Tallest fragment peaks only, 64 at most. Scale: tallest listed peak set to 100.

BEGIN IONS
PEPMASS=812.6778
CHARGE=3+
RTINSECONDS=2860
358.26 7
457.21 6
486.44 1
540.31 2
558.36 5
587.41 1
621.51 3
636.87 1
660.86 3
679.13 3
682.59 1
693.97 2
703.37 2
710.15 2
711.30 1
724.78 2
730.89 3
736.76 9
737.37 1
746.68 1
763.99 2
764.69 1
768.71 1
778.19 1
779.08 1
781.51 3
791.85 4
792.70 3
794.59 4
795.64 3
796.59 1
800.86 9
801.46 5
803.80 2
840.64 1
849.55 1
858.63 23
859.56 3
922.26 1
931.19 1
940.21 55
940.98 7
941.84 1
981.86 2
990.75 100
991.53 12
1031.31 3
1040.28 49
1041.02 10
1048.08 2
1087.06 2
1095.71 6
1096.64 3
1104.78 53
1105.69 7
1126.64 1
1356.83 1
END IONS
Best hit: DIEVTYDEDDDGDDKGVSGTYK
ID confidence: 99%
Formula: C101H150N24O46; Calculated mass: 2435.0136 Da; Matched intensity: 76%; Bonds covered: 9 of 21; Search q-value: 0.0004; From protein: Ig-like domain (Group 3) (SAMN02745229_03264, A0A1M6C3D4); Position in protein: 442-463; Order taken from the database: D1-I2, E8-D9, G12-K22
Matched peaks:
mz,ion
1126.64,y(11)
621.51,y(12) 2+ +D
679.13,y(13) 2+ +D
800.86,y(15) 2+ +ED
858.63,y(16) 2+ +D
940.21,y(17) 2+ +Y
990.75,y(18) 2+ +T
660.86,y(18) 3+
1040.28,y(19) 2+ +V
1104.78,y(20) 2+ +E
358.26,b(3) +DIE
457.21,b(4) +V
558.36,b(5) +T
791.85,y(15)-H2O 2+
1095.71,y(20)-H2O 2+
703.37,b(6)-H2O
736.76,y(14) 2+ or y(20) 3+

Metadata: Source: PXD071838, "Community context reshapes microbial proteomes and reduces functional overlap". Enzymatic digestion was performed using trypsin. These are CID spectra. The fragment scans are low resolution (about ±0.5 m/z).